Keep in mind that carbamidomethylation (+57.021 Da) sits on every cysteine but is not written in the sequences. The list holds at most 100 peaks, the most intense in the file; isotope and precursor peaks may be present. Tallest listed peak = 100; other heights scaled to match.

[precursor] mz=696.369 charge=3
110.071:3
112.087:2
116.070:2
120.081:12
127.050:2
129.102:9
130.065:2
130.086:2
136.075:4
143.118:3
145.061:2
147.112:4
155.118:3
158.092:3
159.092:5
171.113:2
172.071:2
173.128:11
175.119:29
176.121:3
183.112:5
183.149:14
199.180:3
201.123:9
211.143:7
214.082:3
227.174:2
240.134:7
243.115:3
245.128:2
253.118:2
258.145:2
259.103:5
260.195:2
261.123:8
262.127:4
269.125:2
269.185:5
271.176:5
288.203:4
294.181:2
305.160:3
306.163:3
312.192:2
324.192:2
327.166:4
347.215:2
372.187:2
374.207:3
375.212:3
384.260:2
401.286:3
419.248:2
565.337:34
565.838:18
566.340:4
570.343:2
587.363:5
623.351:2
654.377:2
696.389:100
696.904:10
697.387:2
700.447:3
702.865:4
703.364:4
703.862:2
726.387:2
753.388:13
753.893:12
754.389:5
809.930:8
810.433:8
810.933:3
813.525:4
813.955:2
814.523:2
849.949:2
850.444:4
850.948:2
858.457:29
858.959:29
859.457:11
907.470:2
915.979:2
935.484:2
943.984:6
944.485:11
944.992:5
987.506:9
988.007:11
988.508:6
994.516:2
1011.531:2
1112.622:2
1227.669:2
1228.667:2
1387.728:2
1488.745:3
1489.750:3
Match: LSGNPLTCDCRLLWLLR 0.99
Mods: only the fixed ones; Intensity explained: 63%; Bond coverage: 13 of 16; Observed mass: 2086.085 Da
Marked peaks: 175.119 y1; 288.203 y2; 401.286 y3; 587.363 y4; 700.447 y5; 565.337 y8²⁺; 702.865 y10²⁺; 753.388 y11²⁺; 809.930 y12²⁺; 858.457 y13²⁺; 943.984 y15²⁺; 987.506 y16²⁺; 201.123 b2; 258.145 b3; 372.187 b4; 158.092 y1-NH3; 271.176 y2-NH3; 384.260 y3-NH3; 570.343 y4-NH3; 1227.669 y9-NH3; 1488.745 y11-NH3; 849.949 y13-NH3²⁺; 935.484 y15-NH3²⁺; 183.112 b2-H2O; 240.134 b3-H2O; 173.128 a2; 127.050 internal SG-H2O; 145.061 internal SG; 172.071 internal GN; 183.149 internal PL-CO; 199.180 internal LL-CO; 211.143 internal PL; 227.174 internal LL; 259.103 internal SGN; 269.125 internal GNP; 294.181 internal PLT-H2O; 312.192 internal PLT; 112.087 imm. R-NH3; 159.092 imm. W; 176.121 y1 iso1; 565.838 y8²⁺ iso1; 566.340 y8²⁺ iso2; 703.364 y10²⁺ iso1; 703.862 y10²⁺ iso2; 753.893 y11²⁺ iso1; 754.389 y11²⁺ iso2; 810.433 y12²⁺ iso1; 810.933 y12²⁺ iso2; 850.444 y13-NH3²⁺ iso1; 850.948 y13-NH3²⁺ iso2; 858.959 y13²⁺ iso1; 859.457 y13²⁺ iso2; 944.485 y15²⁺ iso1; 944.992 y15²⁺ iso2; 988.007 y16²⁺ iso1; 988.508 y16²⁺ iso2; 1228.667 y9-NH3 iso1; 1489.750 y11-NH3 iso1

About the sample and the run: Conditions of this sample: run type: standard. Acquired with HCD fragmentation. No biological sample was used; the peptides were synthesised.